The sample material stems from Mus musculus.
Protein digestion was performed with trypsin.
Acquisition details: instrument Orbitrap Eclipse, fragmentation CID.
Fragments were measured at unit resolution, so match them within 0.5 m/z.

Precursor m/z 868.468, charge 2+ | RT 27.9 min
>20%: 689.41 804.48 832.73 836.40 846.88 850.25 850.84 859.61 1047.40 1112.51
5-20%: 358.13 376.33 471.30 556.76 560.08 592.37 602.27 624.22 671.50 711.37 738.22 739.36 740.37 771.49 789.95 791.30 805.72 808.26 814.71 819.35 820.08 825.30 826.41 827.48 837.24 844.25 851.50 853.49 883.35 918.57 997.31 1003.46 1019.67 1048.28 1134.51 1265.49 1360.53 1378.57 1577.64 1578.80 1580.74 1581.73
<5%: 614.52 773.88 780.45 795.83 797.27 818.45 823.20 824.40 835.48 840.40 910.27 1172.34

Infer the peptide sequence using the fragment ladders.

Neutral precursor mass: 1734.921 Da, from m/z 868.468 at charge 2+.

The y-ion series, read from the C-terminus, with a start of 19.018 (water plus a proton):
y1 376.33: +357.31 = K(+229.16)
y3 592.37: +216.04 = a gap consistent with D + T, or E + S
y4 689.41: +97.04 = P
y5 826.41: +137.00 = H
y6 883.35: +56.94 = G
y8 1134.51: +251.16 = a gap consistent with H + N
y9 1265.49: +130.98 = M
y10 1378.57: +113.08 = L/I
From the last y ion to the whole peptide (MH+): 357.36 = Q with the terminal +229.16

From a start of one proton (1.007), the b ions read from the N-terminal end:
b1 358.13: +357.12 = Q with the terminal +229.16
b2 471.30: +113.17 = L/I
b3 602.27: +130.97 = M
b4 739.36: +137.09 = H
b5 853.49: +114.13 = N
b7 1047.40: +193.91 = a gap consistent with G + H, or P + P
b? 1360.53: +313.13 = an unread stretch
The gap from the last b ion to the whole peptide (MH+, less water) is 357.39, which corresponds to K(+229.16)

These singly charged ions give only part of the sequence: (+229.16)-QLMHNGHP(216.04 Da)K(+229.16). L stands for leucine or isoleucine, which have the same mass.

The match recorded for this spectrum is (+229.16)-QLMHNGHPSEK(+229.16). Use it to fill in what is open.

Gap 216.04 -> SE (216.075)
Peptide mass: 1734.924 Da (calculated).

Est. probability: 99%
Annotation: y1 at 376.33, y3 at 592.37, y4 at 689.41, y5 at 826.41, y6 at 883.35, y8 at 1134.51, y9 at 1265.49, y10 at 1378.57, b1 at 358.13, b2 at 471.30, b3 at 602.27, b4 at 739.36, b5 at 853.49, b7 at 1047.40, b10 at 1360.53, y9-H2O^2 at 624.22, b5-H2O at 835.48, b5-NH3 at 836.40, a4 at 711.37, prec-H2O^2 at 859.61, b4 iso1 at 740.37, b5-NH3 iso1 at 837.24, b7 iso1 at 1048.28